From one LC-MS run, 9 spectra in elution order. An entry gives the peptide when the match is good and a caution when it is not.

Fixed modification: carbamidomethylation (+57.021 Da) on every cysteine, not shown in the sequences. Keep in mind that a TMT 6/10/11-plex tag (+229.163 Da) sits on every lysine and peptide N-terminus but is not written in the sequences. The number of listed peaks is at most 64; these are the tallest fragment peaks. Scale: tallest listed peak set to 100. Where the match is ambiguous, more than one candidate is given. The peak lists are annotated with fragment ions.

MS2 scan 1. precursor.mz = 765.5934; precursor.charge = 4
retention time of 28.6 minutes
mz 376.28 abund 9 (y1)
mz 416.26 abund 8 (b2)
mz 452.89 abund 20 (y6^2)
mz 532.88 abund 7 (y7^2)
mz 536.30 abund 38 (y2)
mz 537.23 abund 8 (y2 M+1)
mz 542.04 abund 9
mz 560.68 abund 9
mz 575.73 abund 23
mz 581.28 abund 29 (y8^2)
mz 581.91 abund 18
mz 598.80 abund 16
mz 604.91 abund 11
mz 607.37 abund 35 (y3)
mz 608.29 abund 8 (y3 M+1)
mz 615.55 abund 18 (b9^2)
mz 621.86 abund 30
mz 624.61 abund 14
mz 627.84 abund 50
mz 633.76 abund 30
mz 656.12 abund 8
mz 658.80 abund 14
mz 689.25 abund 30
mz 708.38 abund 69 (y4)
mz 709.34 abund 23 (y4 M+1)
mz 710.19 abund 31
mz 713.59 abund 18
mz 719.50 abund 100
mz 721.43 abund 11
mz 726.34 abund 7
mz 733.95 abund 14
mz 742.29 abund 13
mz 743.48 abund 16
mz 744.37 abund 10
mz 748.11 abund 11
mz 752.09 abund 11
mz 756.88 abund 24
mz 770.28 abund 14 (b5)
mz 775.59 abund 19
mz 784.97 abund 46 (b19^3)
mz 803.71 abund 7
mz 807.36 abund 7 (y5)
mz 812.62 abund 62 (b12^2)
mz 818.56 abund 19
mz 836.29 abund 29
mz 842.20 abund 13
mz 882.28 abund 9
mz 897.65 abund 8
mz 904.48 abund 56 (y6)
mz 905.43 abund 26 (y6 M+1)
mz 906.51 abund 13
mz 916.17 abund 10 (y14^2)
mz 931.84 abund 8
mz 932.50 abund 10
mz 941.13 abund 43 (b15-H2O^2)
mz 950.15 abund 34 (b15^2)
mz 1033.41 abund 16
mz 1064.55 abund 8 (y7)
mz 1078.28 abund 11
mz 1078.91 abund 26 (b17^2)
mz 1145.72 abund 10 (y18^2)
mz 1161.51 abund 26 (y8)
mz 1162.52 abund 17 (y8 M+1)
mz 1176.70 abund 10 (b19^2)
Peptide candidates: {"ADCGHPCMAPCHTSSPCPVTACK": 0.99}
Monoisotopic mass: 3058.3416 Da | Precursor error: +1.0 ppm | Measured neutral mass: 3058.344 Da

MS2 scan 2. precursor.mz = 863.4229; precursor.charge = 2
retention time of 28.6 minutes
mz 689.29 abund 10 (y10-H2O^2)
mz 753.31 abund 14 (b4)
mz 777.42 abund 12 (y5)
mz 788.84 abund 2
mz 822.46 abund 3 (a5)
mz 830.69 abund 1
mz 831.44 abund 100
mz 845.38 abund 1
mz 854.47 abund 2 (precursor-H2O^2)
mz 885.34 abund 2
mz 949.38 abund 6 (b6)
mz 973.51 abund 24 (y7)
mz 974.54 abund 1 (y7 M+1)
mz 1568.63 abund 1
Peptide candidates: {"TCM(ox)DPVPSCGK": 0.60}
Measured neutral mass: 1724.831 Da

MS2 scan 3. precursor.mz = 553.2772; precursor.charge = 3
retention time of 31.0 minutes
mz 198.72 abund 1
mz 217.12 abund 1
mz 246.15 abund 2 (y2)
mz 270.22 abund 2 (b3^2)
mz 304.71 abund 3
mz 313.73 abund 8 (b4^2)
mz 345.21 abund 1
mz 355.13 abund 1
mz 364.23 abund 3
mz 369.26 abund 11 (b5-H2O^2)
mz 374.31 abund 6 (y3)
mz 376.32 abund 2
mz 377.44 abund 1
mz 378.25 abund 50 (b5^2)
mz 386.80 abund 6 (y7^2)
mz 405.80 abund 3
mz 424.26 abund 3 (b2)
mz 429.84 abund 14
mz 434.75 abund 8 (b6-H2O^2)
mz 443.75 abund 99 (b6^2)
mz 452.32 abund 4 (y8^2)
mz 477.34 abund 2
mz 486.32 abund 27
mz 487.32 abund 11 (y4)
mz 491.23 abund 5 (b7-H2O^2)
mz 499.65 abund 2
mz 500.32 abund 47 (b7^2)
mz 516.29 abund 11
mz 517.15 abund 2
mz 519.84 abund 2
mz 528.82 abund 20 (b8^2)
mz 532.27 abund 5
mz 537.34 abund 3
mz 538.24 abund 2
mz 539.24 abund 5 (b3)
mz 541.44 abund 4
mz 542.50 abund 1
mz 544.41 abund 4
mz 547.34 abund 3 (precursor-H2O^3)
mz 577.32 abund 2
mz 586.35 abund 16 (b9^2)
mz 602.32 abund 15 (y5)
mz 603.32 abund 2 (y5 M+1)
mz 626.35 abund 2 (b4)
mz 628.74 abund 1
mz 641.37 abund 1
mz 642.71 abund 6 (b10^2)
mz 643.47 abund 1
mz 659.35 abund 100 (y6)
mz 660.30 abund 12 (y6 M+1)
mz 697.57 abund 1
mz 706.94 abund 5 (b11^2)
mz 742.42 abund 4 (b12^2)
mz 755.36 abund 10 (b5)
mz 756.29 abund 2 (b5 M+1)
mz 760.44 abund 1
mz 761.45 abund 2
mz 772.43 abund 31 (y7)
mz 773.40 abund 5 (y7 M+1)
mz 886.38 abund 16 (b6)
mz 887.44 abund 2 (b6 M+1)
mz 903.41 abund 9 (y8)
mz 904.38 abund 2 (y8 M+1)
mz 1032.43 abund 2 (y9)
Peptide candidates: {"GHDSEMIGDLQAR": 0.99}
Monoisotopic mass: 1656.8093 Da | Precursor error: +0.3 ppm | Measured neutral mass: 1656.810 Da

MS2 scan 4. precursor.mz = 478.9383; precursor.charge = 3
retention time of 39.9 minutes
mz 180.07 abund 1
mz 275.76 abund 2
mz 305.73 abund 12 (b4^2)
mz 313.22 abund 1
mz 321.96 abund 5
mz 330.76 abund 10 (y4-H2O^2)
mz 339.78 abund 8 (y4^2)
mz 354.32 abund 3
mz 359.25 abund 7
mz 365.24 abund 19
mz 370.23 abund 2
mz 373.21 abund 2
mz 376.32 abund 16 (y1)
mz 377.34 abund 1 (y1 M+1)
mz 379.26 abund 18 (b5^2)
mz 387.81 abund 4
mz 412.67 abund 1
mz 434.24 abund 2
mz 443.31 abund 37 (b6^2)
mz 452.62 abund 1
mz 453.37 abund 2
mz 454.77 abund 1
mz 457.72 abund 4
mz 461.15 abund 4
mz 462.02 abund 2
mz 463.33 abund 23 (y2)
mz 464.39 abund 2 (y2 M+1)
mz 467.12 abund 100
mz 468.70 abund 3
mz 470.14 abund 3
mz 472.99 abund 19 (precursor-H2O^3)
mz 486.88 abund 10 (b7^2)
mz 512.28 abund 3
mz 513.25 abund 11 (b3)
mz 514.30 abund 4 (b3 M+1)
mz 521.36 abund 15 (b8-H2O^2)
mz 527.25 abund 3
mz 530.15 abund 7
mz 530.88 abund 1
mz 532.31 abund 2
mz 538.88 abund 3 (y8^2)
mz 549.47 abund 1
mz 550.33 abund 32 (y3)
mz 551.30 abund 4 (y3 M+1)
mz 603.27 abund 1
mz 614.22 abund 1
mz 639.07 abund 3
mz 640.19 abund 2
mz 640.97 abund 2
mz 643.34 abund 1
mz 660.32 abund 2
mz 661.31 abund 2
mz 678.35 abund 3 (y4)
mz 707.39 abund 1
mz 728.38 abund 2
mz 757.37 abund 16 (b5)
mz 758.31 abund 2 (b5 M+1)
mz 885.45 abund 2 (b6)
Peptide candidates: {"EPGPFQSSK": 0.99}
Monoisotopic mass: 1433.7920 Da | Precursor error: +0.7 ppm | Measured neutral mass: 1433.793 Da

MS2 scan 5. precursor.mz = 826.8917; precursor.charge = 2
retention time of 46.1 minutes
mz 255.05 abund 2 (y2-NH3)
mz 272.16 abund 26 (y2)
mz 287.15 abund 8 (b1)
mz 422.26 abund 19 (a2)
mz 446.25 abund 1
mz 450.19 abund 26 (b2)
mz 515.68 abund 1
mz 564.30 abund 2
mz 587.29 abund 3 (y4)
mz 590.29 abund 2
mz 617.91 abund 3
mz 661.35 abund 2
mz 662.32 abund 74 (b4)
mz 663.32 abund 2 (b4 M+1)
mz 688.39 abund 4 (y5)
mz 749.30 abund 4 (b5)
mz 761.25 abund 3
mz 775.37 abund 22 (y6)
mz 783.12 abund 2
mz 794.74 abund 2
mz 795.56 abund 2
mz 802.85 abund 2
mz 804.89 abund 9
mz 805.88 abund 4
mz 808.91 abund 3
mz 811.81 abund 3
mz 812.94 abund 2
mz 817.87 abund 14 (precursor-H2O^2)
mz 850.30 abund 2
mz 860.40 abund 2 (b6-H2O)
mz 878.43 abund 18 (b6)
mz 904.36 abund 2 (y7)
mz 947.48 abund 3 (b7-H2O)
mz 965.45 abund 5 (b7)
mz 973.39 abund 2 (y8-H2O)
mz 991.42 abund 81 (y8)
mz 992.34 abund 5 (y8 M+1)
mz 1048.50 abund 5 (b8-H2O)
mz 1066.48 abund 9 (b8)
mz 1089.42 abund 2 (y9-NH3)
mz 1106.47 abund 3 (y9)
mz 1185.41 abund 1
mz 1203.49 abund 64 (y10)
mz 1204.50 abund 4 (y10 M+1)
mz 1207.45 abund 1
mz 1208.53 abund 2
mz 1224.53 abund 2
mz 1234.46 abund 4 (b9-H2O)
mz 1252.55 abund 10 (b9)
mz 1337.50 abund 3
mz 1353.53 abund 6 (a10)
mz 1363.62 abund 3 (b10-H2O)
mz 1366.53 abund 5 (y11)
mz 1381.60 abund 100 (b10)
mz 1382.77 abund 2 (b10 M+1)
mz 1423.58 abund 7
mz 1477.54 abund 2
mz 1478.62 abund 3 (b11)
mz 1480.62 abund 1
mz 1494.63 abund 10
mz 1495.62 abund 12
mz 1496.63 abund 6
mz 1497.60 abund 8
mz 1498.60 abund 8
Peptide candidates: {"GYPDSESTWEPR": 0.99}
Monoisotopic mass: 1651.7681 Da | Precursor error: +0.4 ppm | Measured neutral mass: 1651.769 Da

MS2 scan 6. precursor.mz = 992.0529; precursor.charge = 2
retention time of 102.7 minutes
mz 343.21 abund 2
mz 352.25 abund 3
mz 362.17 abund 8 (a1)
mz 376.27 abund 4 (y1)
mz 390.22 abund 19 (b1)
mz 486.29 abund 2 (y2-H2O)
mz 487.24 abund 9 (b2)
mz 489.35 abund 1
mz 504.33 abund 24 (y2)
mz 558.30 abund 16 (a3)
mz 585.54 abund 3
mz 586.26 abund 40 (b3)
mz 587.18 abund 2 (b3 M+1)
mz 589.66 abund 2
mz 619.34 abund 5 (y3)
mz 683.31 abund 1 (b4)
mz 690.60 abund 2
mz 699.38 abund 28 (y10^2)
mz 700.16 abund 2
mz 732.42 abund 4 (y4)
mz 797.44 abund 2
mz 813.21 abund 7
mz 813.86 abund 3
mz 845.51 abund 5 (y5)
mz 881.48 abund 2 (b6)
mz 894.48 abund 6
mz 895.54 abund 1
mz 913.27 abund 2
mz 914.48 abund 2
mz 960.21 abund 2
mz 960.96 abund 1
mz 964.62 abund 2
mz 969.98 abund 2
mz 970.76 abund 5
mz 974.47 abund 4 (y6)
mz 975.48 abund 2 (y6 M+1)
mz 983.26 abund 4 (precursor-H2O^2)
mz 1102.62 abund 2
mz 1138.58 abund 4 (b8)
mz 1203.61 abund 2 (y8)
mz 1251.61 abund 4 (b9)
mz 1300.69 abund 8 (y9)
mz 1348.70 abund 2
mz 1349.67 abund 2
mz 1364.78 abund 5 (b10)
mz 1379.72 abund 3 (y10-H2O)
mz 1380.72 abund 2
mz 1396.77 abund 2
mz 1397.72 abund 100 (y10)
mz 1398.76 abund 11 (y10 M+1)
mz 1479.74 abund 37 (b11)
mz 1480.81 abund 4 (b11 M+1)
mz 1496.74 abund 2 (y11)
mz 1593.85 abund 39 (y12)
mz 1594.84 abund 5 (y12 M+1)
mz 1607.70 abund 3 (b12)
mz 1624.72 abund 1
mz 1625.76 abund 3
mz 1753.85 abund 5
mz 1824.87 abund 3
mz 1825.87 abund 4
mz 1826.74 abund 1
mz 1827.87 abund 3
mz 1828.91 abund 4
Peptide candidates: {"CPVPPTQELLDQK": 0.99}
Monoisotopic mass: 1982.0912 Da | Precursor error: +0.0 ppm | Measured neutral mass: 1982.091 Da

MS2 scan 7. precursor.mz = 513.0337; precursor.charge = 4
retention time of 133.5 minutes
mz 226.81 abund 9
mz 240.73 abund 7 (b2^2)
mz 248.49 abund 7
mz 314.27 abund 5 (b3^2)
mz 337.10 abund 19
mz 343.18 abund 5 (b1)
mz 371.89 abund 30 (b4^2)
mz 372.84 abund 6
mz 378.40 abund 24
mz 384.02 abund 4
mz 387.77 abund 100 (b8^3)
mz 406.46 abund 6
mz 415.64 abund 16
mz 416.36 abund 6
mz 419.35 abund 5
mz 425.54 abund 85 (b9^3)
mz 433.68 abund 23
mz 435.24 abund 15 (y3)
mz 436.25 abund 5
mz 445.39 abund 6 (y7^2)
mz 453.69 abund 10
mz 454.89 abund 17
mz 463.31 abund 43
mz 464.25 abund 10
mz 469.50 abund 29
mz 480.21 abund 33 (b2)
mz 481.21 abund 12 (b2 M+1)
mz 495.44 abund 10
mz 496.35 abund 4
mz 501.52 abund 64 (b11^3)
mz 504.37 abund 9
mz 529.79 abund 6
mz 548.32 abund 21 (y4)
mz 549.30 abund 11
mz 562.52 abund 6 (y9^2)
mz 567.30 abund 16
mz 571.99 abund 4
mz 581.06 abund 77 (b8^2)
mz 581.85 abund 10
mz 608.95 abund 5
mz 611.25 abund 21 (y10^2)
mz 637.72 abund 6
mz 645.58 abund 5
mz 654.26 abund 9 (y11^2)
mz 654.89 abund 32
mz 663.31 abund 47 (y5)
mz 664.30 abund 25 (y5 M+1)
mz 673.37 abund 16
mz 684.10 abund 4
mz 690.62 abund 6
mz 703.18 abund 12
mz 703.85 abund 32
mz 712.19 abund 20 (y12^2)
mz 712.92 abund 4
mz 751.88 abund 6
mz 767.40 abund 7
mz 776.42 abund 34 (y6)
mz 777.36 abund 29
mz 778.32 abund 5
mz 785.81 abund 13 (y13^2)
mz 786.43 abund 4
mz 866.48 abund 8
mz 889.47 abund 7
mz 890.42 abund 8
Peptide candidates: {"LHFDSPPHLLDIYPR": 0.99}
Monoisotopic mass: 2048.1046 Da | Precursor error: +0.5 ppm | Measured neutral mass: 2048.106 Da

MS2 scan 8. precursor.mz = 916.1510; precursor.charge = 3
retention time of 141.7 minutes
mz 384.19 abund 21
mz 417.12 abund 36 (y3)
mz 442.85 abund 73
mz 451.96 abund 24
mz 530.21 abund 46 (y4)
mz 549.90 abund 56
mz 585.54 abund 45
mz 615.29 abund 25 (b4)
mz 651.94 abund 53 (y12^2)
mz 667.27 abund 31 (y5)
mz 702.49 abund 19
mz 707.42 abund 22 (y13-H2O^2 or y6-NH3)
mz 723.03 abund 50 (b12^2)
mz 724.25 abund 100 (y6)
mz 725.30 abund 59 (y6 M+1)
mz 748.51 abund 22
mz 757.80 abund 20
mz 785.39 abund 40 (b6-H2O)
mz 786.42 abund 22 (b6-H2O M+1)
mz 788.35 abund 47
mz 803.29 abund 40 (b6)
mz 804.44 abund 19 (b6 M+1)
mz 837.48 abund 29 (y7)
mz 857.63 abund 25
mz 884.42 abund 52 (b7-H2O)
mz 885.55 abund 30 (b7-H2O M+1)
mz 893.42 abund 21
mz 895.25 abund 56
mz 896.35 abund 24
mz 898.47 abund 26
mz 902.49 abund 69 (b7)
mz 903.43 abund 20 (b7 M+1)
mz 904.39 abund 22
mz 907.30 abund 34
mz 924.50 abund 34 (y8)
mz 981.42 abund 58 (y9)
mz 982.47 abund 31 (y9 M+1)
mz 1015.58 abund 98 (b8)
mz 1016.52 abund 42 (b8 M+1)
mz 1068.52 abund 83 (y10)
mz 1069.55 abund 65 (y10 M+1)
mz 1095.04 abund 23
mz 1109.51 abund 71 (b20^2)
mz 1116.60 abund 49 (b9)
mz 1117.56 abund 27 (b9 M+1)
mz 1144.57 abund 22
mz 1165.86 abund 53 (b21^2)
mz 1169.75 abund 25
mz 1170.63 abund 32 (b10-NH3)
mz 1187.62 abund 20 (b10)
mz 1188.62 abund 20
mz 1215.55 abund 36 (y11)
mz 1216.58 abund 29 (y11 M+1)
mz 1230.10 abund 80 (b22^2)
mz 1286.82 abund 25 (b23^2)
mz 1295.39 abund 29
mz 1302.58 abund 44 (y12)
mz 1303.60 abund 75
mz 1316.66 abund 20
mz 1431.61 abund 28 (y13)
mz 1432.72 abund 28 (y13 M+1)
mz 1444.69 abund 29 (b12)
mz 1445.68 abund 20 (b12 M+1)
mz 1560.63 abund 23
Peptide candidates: {"NLSASTVLTAQESFSGSLGHLQNR": 0.99}
Monoisotopic mass: 2745.4249 Da | Precursor error: +2.3 ppm | Measured neutral mass: 2745.431 Da

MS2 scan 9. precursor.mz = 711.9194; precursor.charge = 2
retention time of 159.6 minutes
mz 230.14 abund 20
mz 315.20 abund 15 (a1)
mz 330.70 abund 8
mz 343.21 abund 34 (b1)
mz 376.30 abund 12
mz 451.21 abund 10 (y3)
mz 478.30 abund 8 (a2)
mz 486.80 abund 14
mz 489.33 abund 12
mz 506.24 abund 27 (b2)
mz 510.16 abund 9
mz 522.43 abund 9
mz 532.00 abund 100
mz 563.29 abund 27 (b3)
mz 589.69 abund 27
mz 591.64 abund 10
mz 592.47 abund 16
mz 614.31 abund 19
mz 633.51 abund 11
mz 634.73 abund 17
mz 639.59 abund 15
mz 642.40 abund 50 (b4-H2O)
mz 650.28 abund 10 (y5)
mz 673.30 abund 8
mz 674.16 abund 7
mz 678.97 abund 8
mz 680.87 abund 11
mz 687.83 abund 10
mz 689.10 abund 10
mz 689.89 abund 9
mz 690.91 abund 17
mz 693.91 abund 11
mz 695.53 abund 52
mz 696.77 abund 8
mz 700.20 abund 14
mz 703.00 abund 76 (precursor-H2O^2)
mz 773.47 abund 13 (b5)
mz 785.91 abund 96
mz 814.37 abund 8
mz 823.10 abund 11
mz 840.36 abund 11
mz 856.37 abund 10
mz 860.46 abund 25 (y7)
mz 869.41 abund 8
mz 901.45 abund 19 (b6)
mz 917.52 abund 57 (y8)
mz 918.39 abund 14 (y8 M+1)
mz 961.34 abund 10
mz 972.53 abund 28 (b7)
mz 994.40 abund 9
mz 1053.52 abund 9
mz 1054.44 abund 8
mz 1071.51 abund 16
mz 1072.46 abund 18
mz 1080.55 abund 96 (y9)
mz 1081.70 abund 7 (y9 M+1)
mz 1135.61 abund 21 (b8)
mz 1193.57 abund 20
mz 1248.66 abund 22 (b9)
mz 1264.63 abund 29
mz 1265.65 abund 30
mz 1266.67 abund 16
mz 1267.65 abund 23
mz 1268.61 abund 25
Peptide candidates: {"LYGPLQAYLR": 0.99}
Monoisotopic mass: 1421.8234 Da | Precursor error: +0.6 ppm | Measured neutral mass: 1421.824 Da

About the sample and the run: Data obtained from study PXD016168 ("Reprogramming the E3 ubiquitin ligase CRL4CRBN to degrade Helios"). The biological source of the sample is Homo sapiens. Sample details: run type: fraction series; strain: Jurkat; material: cells; health: T-cell acute lymphoblastic leukemia cell line; time: 4 hours; tmt channels: vehicle (DMSO) x3, ALV1 1 µM, ALV2 1 µM; fraction: 6. Protein cleavage by trypsin. Mass spectrometer: Orbitrap Fusion Lumos. Fragmentation method: CID. The fragment scans are low resolution (about ±0.5 m/z).